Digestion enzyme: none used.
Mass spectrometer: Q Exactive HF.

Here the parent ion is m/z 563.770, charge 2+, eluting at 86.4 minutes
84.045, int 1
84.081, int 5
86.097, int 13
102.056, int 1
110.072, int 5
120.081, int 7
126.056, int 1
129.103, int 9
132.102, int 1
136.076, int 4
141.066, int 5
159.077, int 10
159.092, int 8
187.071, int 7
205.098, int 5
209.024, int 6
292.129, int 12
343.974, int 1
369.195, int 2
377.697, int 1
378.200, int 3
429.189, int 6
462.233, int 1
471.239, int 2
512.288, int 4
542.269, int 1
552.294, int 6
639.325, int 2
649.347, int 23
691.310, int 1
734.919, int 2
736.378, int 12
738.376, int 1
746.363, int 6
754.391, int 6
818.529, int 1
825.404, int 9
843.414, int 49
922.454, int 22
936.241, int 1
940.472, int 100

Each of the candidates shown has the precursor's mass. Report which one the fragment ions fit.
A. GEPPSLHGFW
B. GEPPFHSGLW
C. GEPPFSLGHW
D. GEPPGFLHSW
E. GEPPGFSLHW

Answer: D (GEPPGFLHSW).

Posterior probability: 99%
Peak annotations:
- 84.045: imm(E-H2O)
- 86.097: imm(L/I)
- 102.056: imm(E)
- 110.072: imm(H)
- 120.081: imm(F)
- 159.077: a(2)
- 159.092: imm(W)
- 187.071: b(2)
- 205.098: y(1)
- 292.129: y(2)
- 429.189: y(3)
- 512.288: internal PPGFL
- 542.269: y(4)
- 552.294: internal PGFLH
- 639.325: internal PGFLHS
- 649.347: internal PPGFLH
- 746.363: y(6)
- 825.404: y(7)-H2O
- 843.414: y(7)
- 922.454: b(9)
- 940.472: y(8)